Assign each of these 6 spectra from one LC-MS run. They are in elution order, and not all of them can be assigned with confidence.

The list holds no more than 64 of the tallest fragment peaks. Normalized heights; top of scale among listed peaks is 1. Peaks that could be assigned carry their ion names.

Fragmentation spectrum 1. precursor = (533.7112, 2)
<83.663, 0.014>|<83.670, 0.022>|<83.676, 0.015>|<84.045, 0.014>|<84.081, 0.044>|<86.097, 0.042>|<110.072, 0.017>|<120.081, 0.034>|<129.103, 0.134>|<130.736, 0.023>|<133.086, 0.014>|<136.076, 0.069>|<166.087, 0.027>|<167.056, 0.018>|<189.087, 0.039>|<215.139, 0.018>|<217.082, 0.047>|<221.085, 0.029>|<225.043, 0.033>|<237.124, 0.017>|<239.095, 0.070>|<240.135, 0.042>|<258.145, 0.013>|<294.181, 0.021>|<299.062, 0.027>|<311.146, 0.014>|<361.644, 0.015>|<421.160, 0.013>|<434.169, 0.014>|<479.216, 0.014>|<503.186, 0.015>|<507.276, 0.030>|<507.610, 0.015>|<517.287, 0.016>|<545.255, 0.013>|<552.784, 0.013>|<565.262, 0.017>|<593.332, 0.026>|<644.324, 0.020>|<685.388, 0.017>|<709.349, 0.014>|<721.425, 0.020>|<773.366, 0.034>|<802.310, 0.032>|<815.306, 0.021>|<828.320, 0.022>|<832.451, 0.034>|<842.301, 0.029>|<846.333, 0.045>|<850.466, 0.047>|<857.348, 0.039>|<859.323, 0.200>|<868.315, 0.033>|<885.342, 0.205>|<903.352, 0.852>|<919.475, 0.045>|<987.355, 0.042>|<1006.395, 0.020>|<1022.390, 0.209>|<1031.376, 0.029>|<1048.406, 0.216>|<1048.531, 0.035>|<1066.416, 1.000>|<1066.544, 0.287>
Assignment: no reliable match
Several fragments fit a peptide of similar m/z: SEEKAVEKF (2+, m/z 533.77): 166.087: y1, 217.082: b2, 294.181: y2, 545.255: b5, 593.332: y5, 644.324: b6, 721.425: y6, 773.366: b7, 850.466: y7

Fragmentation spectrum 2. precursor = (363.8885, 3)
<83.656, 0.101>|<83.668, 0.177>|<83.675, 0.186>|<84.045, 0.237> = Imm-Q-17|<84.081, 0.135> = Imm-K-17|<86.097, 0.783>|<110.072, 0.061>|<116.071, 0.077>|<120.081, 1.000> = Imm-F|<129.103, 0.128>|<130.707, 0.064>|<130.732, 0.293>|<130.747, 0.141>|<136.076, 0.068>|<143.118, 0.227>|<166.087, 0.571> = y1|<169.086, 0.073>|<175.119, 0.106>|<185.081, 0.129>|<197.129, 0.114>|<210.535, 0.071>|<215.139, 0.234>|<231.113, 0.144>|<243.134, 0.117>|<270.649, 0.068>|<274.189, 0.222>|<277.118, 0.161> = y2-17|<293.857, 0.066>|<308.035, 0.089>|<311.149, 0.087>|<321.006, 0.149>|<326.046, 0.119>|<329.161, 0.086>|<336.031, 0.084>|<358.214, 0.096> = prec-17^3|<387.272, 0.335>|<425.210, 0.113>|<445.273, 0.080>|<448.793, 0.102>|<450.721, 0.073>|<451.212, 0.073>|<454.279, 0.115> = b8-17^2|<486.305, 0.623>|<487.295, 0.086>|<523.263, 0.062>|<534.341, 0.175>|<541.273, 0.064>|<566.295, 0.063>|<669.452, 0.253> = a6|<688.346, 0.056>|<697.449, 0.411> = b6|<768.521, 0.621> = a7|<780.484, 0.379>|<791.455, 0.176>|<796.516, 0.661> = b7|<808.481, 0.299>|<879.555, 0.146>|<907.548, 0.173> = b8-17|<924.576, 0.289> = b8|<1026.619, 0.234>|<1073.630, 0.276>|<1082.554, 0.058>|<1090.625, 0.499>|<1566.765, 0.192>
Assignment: GRKKQVVQF (prob. 65%) or another sequence or form (prob. 35%)

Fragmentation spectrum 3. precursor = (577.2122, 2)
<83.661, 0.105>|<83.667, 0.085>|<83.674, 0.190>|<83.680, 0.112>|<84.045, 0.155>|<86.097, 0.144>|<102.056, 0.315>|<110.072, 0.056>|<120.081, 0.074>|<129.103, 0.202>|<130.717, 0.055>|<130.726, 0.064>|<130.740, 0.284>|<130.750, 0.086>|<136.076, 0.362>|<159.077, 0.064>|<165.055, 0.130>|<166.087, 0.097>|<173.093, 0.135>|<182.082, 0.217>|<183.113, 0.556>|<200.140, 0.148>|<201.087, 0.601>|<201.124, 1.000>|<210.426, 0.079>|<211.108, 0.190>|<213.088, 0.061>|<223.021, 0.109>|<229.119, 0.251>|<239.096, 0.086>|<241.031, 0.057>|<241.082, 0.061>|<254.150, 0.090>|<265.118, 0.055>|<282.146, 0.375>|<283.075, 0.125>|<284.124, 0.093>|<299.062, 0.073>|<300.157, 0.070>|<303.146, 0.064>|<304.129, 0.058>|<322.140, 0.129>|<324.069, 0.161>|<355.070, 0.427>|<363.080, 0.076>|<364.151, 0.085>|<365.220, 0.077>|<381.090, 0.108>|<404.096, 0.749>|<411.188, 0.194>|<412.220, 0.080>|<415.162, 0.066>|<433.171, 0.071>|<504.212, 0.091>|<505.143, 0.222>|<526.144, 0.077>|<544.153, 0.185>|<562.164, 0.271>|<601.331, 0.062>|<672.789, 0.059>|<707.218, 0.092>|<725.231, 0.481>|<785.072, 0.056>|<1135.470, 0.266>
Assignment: none found

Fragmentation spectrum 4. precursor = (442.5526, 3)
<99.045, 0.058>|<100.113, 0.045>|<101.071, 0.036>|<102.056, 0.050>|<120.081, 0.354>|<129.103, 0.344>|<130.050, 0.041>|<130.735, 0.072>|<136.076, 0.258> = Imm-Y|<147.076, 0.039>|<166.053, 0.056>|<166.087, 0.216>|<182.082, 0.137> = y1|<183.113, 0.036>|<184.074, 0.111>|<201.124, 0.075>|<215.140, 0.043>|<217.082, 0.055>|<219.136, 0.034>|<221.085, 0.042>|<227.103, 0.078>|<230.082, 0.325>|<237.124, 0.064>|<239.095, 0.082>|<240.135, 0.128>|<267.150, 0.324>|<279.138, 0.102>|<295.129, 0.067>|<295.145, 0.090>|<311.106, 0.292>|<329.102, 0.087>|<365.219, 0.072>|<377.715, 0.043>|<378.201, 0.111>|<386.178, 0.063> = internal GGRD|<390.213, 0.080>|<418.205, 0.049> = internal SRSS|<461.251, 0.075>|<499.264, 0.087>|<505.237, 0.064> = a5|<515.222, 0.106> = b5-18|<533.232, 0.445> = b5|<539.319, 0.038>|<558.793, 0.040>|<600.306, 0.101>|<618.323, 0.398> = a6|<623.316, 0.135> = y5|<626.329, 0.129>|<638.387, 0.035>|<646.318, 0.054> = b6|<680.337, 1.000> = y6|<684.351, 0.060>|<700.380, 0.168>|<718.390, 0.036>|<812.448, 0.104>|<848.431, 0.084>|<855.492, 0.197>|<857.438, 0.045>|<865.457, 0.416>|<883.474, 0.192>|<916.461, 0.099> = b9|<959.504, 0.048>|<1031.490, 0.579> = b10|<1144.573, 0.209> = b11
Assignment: DSRSSLGGRDLY (prob. 95%)

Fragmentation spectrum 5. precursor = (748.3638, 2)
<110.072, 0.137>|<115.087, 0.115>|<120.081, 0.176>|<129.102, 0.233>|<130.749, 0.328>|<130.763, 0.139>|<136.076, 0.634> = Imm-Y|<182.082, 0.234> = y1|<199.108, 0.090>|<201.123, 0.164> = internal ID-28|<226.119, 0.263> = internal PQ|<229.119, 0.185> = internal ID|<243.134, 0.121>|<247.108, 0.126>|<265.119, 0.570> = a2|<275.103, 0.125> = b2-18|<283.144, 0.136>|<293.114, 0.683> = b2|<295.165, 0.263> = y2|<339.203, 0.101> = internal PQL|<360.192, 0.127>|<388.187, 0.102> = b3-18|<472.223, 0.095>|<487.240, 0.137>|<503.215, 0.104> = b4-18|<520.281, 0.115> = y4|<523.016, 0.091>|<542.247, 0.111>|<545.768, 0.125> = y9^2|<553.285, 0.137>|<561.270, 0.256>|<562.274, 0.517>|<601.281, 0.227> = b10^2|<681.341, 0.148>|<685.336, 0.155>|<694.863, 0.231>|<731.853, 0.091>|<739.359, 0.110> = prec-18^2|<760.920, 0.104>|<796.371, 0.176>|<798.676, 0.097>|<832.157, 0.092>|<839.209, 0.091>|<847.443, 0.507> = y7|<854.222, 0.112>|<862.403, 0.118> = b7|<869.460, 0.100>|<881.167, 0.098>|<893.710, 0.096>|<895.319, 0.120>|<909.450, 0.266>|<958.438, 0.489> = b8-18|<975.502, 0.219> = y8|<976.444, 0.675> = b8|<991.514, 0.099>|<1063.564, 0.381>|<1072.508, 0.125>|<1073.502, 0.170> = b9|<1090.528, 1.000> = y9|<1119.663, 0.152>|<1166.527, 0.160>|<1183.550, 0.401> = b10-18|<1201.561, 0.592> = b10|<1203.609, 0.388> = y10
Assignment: EYIDQGRNPQLY (prob. 99%)

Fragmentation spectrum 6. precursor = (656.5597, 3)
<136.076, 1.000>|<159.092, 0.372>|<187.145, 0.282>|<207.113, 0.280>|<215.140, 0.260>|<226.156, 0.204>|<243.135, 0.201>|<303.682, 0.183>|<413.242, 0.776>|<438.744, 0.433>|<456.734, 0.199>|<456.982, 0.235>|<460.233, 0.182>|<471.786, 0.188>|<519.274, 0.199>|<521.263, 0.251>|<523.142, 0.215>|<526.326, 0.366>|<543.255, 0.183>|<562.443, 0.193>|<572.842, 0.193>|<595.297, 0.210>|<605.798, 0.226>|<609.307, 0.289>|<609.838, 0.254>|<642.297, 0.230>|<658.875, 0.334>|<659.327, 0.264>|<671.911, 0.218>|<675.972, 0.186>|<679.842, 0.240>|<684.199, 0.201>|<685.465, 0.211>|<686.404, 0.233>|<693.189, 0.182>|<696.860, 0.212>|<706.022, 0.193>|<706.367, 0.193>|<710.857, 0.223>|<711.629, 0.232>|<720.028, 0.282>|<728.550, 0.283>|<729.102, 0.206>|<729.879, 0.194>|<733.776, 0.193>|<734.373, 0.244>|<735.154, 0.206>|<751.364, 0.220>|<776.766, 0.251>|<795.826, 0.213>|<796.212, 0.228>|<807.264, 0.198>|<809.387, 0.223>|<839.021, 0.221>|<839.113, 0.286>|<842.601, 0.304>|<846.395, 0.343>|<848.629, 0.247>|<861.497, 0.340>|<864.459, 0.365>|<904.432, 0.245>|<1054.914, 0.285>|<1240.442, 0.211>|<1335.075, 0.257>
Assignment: unidentified

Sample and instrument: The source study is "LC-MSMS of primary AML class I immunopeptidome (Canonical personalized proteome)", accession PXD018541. The biological material was derived from Homo sapiens. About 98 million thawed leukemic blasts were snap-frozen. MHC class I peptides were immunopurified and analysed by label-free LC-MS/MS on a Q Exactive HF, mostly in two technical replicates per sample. Recorded for this sample: material: xenograft tumor from NSG mouse; clinical group: acute myeloid leukemia; extract: MHC class I peptides. Peptides analyzed as is, no protease digest. Instrument for these spectra: Q Exactive HF.